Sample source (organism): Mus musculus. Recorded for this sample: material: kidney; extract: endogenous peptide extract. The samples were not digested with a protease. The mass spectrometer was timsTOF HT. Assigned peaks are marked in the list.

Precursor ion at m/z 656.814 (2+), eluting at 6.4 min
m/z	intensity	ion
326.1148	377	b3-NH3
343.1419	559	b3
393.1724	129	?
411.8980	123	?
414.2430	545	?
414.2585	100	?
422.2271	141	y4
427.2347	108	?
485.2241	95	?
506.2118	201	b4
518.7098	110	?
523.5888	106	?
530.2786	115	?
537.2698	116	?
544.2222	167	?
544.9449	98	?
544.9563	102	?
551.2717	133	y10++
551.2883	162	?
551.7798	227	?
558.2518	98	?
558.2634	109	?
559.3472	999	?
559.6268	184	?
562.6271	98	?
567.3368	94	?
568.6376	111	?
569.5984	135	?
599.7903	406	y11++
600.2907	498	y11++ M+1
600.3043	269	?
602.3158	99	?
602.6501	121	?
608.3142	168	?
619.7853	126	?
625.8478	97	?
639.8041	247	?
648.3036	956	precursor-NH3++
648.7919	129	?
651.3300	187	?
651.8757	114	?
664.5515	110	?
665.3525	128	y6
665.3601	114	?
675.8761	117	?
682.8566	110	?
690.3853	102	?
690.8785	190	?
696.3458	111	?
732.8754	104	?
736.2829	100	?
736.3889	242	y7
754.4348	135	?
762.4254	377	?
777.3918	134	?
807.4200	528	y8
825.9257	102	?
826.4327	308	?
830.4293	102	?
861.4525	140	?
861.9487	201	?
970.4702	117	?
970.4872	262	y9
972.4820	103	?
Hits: {"NPMYAAKDSTSK": 0.99}
Modifications: none
Chemical formula: C55H89N15O20S
Monoisotopic mass: 1311.6129 Da
Bonds covered: 7 of 11
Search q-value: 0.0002
Protein: Low-density lipoprotein receptor-related protein 2 (Lrp2, A2ARV4)